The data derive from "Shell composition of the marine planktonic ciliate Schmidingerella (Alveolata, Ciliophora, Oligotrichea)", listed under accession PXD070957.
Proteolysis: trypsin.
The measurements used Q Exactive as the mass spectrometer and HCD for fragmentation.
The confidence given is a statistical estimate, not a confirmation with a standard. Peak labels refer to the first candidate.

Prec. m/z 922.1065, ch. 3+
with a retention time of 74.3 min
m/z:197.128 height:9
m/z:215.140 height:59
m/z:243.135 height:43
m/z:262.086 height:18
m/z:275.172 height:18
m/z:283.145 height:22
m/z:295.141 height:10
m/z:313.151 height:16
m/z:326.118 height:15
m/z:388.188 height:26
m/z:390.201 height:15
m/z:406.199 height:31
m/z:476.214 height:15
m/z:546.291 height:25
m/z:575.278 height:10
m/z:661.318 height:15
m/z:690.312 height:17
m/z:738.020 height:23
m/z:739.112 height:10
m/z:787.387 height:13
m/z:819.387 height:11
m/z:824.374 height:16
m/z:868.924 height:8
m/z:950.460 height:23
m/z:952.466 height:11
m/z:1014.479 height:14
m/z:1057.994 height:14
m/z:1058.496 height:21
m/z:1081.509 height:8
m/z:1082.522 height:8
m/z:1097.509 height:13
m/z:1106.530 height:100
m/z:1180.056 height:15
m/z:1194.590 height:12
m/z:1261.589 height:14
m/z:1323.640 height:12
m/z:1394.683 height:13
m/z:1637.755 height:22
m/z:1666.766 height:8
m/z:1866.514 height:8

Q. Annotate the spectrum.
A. 215.140 [a2]; 243.135 [b2]; 275.172 [y3]; 295.141 [internal-PSQ-H2O]; 313.151 [internal-PSQ]; 388.188 [b3-H2O]; 390.201 [y4]; 406.199 [b3]; 476.214 [internal-PSQY]; 546.291 [y6]; 661.318 [y7]; 690.312 [internal-PSQYVD]; 819.387 [y15++]; 824.374 [y8]; 868.924 [y16++]; 950.460 [y17++]; 952.466 [y9]; 1014.479 [y18++]; 1057.994 [y19++]; 1058.496 [y19++ isotope]; 1081.509 [y10]; 1097.509 [y20-H2O++]; 1106.530 [y20++]; 1180.056 [y21++]; 1194.590 [y11]; 1261.589 [y22++]; 1323.640 [y12]; 1394.683 [y13]; 1637.755 [y15]; 1666.766 [b14-NH3]

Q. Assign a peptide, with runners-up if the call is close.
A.
1. EIYFPSQYVDQAELEKYDGVDAGK: 0.99

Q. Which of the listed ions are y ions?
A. y3, y4, y6, y7, y8, y9, y10, y11, y12, y13, y15, y16, y17, y18, y19, y20, y21 and y22.

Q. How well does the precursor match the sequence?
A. The error is +2.2 ppm relative to the theoretical m/z of 922.1045.